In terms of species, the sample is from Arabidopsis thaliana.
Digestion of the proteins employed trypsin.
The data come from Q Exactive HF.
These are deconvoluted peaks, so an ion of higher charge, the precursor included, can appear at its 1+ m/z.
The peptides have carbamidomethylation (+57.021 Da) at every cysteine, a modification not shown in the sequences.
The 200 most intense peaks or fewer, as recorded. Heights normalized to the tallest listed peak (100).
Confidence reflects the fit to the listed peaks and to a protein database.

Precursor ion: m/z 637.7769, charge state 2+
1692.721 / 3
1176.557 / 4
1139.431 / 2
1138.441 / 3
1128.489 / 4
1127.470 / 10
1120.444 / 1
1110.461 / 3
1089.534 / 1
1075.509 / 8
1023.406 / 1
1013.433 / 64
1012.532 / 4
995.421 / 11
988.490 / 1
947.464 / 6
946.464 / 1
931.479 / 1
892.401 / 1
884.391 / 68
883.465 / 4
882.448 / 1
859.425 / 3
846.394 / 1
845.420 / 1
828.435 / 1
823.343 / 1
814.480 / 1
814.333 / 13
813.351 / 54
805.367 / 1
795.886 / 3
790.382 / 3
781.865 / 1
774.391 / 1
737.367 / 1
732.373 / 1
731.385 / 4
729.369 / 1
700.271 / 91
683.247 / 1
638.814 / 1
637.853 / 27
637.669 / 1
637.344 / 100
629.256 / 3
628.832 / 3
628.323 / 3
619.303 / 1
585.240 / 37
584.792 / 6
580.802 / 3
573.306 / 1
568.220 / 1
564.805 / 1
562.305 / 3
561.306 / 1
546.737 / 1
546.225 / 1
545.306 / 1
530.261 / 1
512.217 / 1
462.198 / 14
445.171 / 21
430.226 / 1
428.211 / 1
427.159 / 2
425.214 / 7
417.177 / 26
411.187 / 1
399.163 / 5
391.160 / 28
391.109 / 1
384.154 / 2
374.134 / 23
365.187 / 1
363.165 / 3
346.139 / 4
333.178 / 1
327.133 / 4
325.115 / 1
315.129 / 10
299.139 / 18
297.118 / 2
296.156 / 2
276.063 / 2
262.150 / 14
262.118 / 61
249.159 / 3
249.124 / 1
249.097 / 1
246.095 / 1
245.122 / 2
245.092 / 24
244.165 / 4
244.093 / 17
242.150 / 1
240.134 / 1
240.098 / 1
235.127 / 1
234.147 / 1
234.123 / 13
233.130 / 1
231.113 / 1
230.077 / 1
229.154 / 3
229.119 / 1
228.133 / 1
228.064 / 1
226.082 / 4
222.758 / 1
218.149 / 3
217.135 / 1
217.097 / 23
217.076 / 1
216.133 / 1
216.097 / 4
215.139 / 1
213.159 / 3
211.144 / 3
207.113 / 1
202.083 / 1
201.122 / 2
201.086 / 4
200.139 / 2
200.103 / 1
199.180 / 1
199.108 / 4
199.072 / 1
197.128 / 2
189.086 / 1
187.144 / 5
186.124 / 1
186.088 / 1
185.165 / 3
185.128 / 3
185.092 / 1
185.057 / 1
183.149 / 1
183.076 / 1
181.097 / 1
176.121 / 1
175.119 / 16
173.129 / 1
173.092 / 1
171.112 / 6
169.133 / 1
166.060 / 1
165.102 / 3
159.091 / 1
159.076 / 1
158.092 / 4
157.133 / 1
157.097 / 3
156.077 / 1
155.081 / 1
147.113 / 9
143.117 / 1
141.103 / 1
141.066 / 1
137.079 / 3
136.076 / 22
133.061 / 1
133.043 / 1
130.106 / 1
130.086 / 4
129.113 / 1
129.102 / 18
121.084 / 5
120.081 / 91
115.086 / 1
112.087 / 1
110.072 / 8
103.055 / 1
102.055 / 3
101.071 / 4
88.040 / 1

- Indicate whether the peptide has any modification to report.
  No modifications to list.

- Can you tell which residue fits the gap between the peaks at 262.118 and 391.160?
  The difference is 129.042, which corresponds to glutamate (E), residue mass 129.043.

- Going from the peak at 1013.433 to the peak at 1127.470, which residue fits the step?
  Gap of 114.037 observed, consistent with residue mass 114.043 for asparagine (N).

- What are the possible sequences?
  FNEAIDCYSR (confidence 0.99)

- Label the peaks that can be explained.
  Imm-D	88.04
Imm-E	102.06
Imm-R-NH3	112.09
Imm-F	120.08
Imm-F isotope	121.08
Imm-R	129.11
Imm-C(cam)	133.04
Imm-Y	136.08
Imm-Y isotope	137.08
internal-AI-CO	157.13
y_1-NH3	158.09
internal-EA-CO	173.09
y_1	175.12
y_1 isotope	176.12
internal-EA-H2O	183.08
internal-AI	185.13
internal-EA	201.09
internal-ID-CO	201.12
internal-NE-CO	216.10
internal-NE-H2O	226.08
internal-ID	229.12
a_2	234.12
a_2 isotope	235.13
internal-NE	244.09
b_2-NH3	245.09
y_2-NH3	245.12
b_2-NH3 isotope	246.10
b_2	262.12
y_2	262.15
internal-DC	276.06
internal-NEA-H2O	297.12
internal-NEA	315.13
a_3	363.17
b_3-NH3	374.13
b_3	391.16
y_3	425.21
internal-NEAI	428.21
b_4-NH3	445.17
b_4	462.20
y_4-NH3	568.22
y_4	585.24
prec-NH3++	629.26
y_5-NH3	683.25
y_5	700.27
y_6	813.35
y_7	884.39
y_8-H2O	995.42
y_8	1013.43
y_9-NH3	1110.46
y_9	1127.47